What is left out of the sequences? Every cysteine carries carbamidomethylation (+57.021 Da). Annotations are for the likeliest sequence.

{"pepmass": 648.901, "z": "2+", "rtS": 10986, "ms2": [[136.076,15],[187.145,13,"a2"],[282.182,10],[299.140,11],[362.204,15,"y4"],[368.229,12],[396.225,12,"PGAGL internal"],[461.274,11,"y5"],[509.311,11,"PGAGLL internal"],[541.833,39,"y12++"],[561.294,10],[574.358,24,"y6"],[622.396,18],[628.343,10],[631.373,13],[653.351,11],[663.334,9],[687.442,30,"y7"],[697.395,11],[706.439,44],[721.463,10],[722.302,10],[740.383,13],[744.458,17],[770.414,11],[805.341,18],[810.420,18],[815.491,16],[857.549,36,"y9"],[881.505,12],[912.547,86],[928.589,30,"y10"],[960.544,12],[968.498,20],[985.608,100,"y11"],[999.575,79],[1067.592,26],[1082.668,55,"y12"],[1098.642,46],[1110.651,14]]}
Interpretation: TLPGAGLLLVSAGK (very strong)
Modified residues: none
Molecular formula: C59H105N15O17
Bond coverage: 8 of 13
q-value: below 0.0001
Source protein: WD domain, G-beta repeat-containing protein (BN1205_023260, B6KJT5)
Location: 278-291
Species: Toxoplasma gondii
Measured neutral mass: 1295.787 Da
Likely also present: VTVSPALLEELK [z=2] - y5 631.373, y6 744.458, y7 815.491, y8 912.547, y9 999.575, y10 1098.642

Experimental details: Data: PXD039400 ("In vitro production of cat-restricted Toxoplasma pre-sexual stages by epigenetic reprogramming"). The study covers Homo sapiens and Toxoplasma gondii RH. Experimental condition: strain: RH AP2XII-1 mAID / AP2XI-2 mAID; material: infected human foreskin fibroblast cells; genotype: AP2XII-1 and AP2XI-2 conditional double knockdown (auxin-inducible degron); treatment: indole-3-acetic acid (AP2 depletion); time: 48 h; medium: DMEM with 10% fetal bovine serum. Digestion of the proteins employed trypsin. Acquired on Q Exactive HF.